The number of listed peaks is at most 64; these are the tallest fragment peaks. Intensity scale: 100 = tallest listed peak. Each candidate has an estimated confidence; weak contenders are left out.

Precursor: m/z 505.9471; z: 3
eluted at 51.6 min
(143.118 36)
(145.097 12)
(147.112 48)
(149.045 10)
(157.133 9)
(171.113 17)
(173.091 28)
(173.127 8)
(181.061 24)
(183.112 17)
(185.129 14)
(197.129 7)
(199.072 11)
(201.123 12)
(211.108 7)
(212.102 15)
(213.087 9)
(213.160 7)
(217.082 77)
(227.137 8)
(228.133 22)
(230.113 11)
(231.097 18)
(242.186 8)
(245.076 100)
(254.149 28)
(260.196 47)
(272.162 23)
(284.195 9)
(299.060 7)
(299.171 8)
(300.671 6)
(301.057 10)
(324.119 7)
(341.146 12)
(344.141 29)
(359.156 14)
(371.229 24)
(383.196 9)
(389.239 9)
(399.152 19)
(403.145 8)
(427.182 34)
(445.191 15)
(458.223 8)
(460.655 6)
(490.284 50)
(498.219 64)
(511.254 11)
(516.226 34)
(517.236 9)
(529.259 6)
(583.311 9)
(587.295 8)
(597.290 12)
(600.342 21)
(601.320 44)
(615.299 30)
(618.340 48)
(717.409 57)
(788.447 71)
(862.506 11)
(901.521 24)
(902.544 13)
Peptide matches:
1. DEVTAVLAVQTELK | almost certain, 99%
Molecular formula: C66H114N16O24
Error: +0.2 ppm
Bond coverage: 12 of 13
Protein: Prolactin-inducible protein (PIP, P12273)
Position in protein: 50-63
Species: Homo sapiens
Observed mass: 1514.819 Da
Annotated peaks: y1 147.112, y2 260.196, y3 389.239, y4 490.284, y5 618.340, y6 717.409, y7 788.447, y8 901.521, b2 245.076, b3 344.141, b4 445.191, b5 516.226, b6 615.299, y2-H2O 242.186, y3-H2O 371.229, y5-H2O 600.342, y5-NH3 601.320, y5-H2O^2 300.671, b4-H2O 427.182, b5-H2O 498.219, b6-H2O 597.290, a2 217.082, internal-AV-CO 143.118, internal-TA-CO 145.097, internal-LA-CO 157.133, internal-AV 171.113, internal-TA 173.091, internal-VT-CO 173.127, internal-VT-H2O 183.112, internal-LA 185.129, internal-VT 201.123, internal-QT-H2O 212.102, internal-TE-H2O 213.087, internal-VL 213.160, internal-VQ 228.133, internal-QT 230.113, internal-TE 231.097, internal-AVL 284.195, internal-AVQ 299.171, internal-QTE-H2O 341.146, internal-QTE 359.156, internal-VQTE 458.223

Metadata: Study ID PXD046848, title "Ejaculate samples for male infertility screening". The biological material was derived from Homo sapiens. Recorded for this sample: material: seminal plasma; clinical group: healthy normozoospermic fertile. Digestion was done with trypsin. The instrument was Q Exactive HF.